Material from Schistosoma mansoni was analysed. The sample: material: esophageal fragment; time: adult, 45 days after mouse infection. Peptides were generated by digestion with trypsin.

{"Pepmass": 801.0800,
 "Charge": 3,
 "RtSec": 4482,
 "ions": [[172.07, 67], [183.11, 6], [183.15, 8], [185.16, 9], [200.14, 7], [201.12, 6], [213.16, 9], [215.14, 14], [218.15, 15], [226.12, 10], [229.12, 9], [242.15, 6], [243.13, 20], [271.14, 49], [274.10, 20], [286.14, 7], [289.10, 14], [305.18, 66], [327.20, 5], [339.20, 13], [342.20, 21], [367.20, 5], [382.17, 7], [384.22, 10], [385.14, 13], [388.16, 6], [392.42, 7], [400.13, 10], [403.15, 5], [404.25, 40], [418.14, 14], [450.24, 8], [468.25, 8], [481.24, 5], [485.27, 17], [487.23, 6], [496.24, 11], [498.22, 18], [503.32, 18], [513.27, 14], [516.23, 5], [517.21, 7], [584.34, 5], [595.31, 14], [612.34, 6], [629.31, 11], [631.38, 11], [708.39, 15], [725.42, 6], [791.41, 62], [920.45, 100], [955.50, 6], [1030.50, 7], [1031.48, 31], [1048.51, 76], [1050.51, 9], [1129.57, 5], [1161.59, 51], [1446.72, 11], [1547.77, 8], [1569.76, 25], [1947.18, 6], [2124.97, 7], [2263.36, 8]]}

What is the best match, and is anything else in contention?
1. GNVLEVLETGDILQEC[Carbamidomethyl]QVVSAK, high

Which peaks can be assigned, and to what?
218.15: y2 +AK
305.18: y3 +S
404.25: y4 +V
503.32: y5 +V
631.38: y6 +Q
791.41: y7 +C[Carbamidomethyl]
920.45: y8 +E
1048.51: y9 +Q
1161.59: y10 +L
1446.72: y13 +GDI
1547.77: y14 +T
172.07: b2 +GN
271.14: b3 +V
384.22: b4 +L
513.27: b5 +E
612.34: b6 +V
725.42: b7 +L
955.50: b9 +ET
200.14: y2-H2O
201.12: y2-NH3
1030.50: y9-H2O
1031.48: y9-NH3
367.20: b4-NH3
496.24: b5-NH3
595.31: b6-NH3
708.39: b7-NH3
485.27: a5
584.34: a6
185.16: internal VL-CO
213.16: internal VL
215.14: internal LE-CO
229.12: internal EV
242.15: internal LQ
243.13: internal LE
274.10: internal TGD
286.14: internal GDI
289.10: internal C[Carbamidomethyl]Q
327.20: internal NVL
342.20: internal VLE
388.16: internal C[Carbamidomethyl]QV
400.13: internal QEC[Carbamidomethyl]-H2O
403.15: internal ETGD
418.14: internal QEC[Carbamidomethyl]
487.23: internal C[Carbamidomethyl]QVV
517.21: internal EC[Carbamidomethyl]QV

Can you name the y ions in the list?
y2, y3, y4, y5, y6, y7, y8, y9, y10, y13 and y14.